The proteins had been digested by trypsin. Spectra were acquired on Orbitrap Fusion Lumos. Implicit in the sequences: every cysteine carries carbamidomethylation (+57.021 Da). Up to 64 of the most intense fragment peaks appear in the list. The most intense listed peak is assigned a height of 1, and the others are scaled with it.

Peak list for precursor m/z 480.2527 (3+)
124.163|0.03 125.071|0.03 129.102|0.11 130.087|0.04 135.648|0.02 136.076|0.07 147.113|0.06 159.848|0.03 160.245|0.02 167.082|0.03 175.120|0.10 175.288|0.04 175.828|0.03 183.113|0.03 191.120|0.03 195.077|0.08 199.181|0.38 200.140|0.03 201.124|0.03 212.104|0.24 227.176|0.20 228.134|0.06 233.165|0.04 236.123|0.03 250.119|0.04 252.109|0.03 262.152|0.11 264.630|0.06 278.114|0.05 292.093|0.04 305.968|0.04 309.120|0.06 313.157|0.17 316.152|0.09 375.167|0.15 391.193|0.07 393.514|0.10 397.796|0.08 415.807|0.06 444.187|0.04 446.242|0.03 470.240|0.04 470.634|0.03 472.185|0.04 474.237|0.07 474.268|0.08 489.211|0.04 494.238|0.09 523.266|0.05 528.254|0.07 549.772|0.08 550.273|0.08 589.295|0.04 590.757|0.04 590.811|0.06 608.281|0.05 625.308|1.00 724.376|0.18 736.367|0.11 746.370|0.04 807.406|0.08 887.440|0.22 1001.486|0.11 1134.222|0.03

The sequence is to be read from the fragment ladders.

Neutral mass 1437.736 Da (precursor m/z 480.2527, 3+).

The y series is read from the C-terminus and starts from water plus a proton (19.018):
y1 175.120: +156.102 = R
y2 262.152: +87.032 = S
y3 391.193: +129.041 = E
y4 528.254: +137.061 = H
y5 625.308: +97.054 = P
y6 724.376: +99.068 = V
y7 887.440: +163.064 = Y
y8 1001.486: +114.046 = N
Delta (MH+ - last y): 437.26 = an unread stretch

Combined: [437.26 Da]NYVPHESR. These steps give only the mass of each gap.

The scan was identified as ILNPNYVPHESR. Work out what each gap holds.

ILNP weighs 437.264, for the gap of 437.26.
Whole peptide: calculated 1437.736 Da, measured 1437.736.

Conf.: almost certain
Fragment assignments: 136.076 -> imm(Y), 175.120 -> y1, 199.181 -> a2, 200.140 -> int. LN-CO, 212.104 -> int. NP, 227.176 -> b2, 228.134 -> int. LN, 250.119 -> int. NY-CO, 262.152 -> y2, 264.630 -> y4 2+, 278.114 -> int. NY, 313.157 -> y5 2+, 375.167 -> int. PNY, 391.193 -> y3, 474.237 -> int. PNYV, 489.211 -> int. NPNY, 528.254 -> y4, 549.772 -> y9 2+, 550.273 -> y9 2+ 13C, 608.281 -> y5-NH3, 625.308 -> y5, 724.376 -> y6, 887.440 -> y7, 1001.486 -> y8
Likely co-fragmented peptide: HNLEHAFDVAER/3 at m/z 479.90, with 252.109 -> b2, 474.268 -> y4, 494.238 -> b4, 589.295 -> y5, 736.367 -> y6, 807.406 -> y7